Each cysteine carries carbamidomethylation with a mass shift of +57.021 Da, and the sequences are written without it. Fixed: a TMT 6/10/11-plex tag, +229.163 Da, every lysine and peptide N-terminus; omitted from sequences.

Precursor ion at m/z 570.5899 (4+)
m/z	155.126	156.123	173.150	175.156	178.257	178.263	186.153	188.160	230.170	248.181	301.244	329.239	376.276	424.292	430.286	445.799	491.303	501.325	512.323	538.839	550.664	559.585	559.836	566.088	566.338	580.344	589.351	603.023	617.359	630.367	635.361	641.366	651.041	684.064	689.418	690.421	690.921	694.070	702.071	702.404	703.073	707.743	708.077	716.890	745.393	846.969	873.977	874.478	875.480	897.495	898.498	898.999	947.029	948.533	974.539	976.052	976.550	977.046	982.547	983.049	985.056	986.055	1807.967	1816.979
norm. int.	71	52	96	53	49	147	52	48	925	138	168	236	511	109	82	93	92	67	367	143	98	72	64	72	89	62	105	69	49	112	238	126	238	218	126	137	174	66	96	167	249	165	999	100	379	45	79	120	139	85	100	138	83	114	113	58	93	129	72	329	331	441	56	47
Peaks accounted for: 376.276 = y1, 424.292 = y3++, 589.351 = y7++, 512.323 = y8+++, 550.664 = y9+++, 617.359 = y11+++, 976.052 = y12++, 651.041 = y12+++, 329.239 = b1, 430.286 = b2, 501.325 = b3, 630.367 = b4, 745.393 = b5, 580.344 = b7++, 716.890 = b10++, 635.361 = b12+++, 301.244 = a1, 566.088 = precursor-H2O++++, 566.338 = precursor-NH3++++, 230.170 = tag ion, 976.550 = y12++ 13C, 977.046 = y12++ 13C2
Plausible peptides:
  VTAEDKGTGN(+0.98)KNK: 0.50
  VTAEDKGTGNKN(+0.98)K: 0.45
Precursor neutral mass: 2278.330 Da

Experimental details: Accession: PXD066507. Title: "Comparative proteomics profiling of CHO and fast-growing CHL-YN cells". The specimen is from Cricetulus griseus. The sample: tmt channels: CHO-K1-IgG cells, CHL-YN-IgG cells, lung tissue (triplicates); fraction: 12. The sample was digested using trypsin. The instrument was Orbitrap Fusion Lumos, and the fragmentation method was HCD.